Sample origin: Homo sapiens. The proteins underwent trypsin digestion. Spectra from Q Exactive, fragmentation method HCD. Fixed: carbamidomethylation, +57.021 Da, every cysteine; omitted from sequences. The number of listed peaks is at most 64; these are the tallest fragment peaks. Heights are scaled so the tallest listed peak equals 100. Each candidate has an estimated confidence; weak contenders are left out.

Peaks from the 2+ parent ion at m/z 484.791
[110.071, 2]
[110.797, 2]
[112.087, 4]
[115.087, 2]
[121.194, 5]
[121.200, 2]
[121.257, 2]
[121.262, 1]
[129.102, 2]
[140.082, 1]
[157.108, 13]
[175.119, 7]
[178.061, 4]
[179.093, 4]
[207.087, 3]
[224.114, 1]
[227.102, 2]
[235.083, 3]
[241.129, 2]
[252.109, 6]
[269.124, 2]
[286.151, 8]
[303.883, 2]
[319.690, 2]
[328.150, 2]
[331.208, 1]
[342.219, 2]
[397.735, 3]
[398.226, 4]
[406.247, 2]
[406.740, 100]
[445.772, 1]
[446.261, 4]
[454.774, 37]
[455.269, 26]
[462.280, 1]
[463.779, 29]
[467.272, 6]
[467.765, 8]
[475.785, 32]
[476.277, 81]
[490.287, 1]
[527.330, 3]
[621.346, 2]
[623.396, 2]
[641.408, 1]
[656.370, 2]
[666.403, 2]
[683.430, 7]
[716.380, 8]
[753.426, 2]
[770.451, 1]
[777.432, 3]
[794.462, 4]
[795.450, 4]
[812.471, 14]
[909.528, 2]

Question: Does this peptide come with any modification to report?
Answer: No modification to report.

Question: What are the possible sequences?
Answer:
1. REPVRVGR (confidence 0.95)

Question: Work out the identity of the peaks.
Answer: y1 = 175.12 | y3 = 331.21 | y6 = 683.43 | y6²⁺ = 342.22 | y7 = 812.47 | y7²⁺ = 406.74 | b2 = 286.15 | b5²⁺ = 319.69 | b7 = 794.46 | b7²⁺ = 397.74 | y1-H2O = 157.11 | y6-NH3 = 666.40 | y7-NH3 = 795.45 | y7-NH3²⁺ = 398.23 | b2-NH3 = 269.12 | b5-NH3 = 621.35 | b7-NH3 = 777.43 | precursor-H2O²⁺ = 475.79 | precursor-NH3²⁺ = 476.28 | int(EP) = 227.10 | R-NH3 immonium = 112.09

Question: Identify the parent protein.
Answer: Acyl-coenzyme A thioesterase 2, mitochondrial (ACOT2, P49753), residues 198 to 205.

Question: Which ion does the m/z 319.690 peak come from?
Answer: The peak at m/z 319.690 is the ion b5²⁺, which here means the first 5 residues (REPVR), charge 2+.

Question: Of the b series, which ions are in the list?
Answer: b2, b5 and b7.